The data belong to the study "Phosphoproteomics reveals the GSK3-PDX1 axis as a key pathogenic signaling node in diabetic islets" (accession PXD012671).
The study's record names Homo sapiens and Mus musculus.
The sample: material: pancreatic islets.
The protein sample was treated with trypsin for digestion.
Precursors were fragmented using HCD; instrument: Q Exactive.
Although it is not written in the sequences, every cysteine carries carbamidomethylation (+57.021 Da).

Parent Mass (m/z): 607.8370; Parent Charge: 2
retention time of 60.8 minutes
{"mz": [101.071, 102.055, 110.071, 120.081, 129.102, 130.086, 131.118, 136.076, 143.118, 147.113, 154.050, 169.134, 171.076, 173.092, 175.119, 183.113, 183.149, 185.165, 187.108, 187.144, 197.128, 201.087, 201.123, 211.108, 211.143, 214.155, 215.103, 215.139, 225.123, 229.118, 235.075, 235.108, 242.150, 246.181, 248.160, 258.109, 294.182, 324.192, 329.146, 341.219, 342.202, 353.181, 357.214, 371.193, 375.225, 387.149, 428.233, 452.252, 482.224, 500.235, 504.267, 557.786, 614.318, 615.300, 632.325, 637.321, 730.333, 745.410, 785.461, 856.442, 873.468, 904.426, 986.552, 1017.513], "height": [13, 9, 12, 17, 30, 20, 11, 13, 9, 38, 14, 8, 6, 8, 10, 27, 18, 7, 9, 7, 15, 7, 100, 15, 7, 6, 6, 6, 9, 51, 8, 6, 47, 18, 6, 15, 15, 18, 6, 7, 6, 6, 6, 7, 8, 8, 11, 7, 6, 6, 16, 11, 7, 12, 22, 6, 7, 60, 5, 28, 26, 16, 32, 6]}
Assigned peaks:
| m/z | ion |
|---|---|
| 147.11 | y1 |
| 246.18 | y2 |
| 375.23 | y3 |
| 504.27 | y4 |
| 632.33 | y5 |
| 745.41 | y6 |
| 873.47 | y7 |
| 986.55 | y8 |
| 229.12 | b2 |
| 342.20 | b3 |
| 129.10 | y1-H2O |
| 130.09 | y1-NH3 |
| 357.21 | y3-H2O |
| 614.32 | y5-H2O |
| 615.30 | y5-NH3 |
| 856.44 | y7-NH3 |
| 428.23 | y7-H2O++ |
| 211.11 | b2-H2O |
| 324.19 | b3-H2O |
| 452.25 | b4-H2O |
| 102.06 | a1 |
| 201.12 | a2 |
| 214.16 | internal LQ-CO |
| 242.15 | internal LQ |
| 258.11 | internal QE |
| 341.22 | internal VLQ |
| 353.18 | internal LQE-H2O |
| 371.19 | internal LQE |
| 387.15 | internal QEE |
| 500.24 | internal LQEE |
| 101.07 | imm. Q |
Top candidate: EVLQLQEEVK
Chance of being right: 99%
Mods: none
Molecular formula: C53H91N13O19
Theoretical neutral mass: 1213.6554 Da
Mass error: +3.3 ppm
Intensity explained: 67%
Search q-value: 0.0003
Protein match: Small ribosomal subunit protein mS26 (MRPS26, Q9BYN8)